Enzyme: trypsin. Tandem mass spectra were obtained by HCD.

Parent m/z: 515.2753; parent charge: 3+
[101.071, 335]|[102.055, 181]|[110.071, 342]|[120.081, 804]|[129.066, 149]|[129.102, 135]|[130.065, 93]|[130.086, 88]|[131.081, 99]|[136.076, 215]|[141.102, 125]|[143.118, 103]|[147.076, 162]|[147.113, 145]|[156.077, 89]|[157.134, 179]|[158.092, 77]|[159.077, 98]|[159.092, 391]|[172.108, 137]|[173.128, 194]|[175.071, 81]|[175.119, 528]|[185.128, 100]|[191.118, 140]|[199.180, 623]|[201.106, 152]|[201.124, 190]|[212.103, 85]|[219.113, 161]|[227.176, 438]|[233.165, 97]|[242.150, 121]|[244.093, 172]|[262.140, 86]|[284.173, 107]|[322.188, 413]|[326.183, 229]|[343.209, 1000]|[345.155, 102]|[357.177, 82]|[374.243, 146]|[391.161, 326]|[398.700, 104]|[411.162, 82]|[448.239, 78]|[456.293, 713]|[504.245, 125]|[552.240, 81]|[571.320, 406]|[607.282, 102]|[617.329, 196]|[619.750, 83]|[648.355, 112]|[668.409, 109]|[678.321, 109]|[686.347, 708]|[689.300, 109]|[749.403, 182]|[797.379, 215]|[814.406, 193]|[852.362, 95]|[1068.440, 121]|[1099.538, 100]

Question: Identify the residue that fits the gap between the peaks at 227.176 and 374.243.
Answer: The match is phenylalanine (F): gap 147.067, residue mass 147.068.

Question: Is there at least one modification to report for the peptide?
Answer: No, none.

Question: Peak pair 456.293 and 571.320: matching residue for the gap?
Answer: Between the peaks lies a gap of 115.027, matching aspartate (D), for which the residue mass is 115.027.

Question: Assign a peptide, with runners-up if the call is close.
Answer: {"ILFAGDLQDDLPAR": 0.99}

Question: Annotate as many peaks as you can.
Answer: 101.071 is imm Q, 120.081 is imm F, 129.066 is internal AG, 158.092 is y1-NH3, 172.108 is y3 2+, 175.119 is y1, 191.118 is internal FA-CO, 199.180 is a2, 219.113 is internal FA, 227.176 is b2, 242.150 is internal LQ, 244.093 is internal QD, 326.183 is y3-NH3, 343.209 is y3, 357.177 is internal DLQ, 374.243 is b3, 391.161 is internal FAGD, 398.700 is y7-H2O 2+, 456.293 is y4, 571.320 is y5, 617.329 is b6, 686.347 is y6, 797.379 is y7-NH3, 814.406 is y7, 1099.538 is y10

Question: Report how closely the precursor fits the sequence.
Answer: The mass error is -0.1 ppm, as the calculated m/z is 515.2753.

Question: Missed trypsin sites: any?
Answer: No missed cleavages.

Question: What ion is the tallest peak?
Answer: The peak at m/z 343.209 is y3: the last 3 residues (PAR), charge 1+.

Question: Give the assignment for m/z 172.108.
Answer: Peak at m/z 172.108, assigned y3 2+: the last 3 residues (PAR), charge 2+.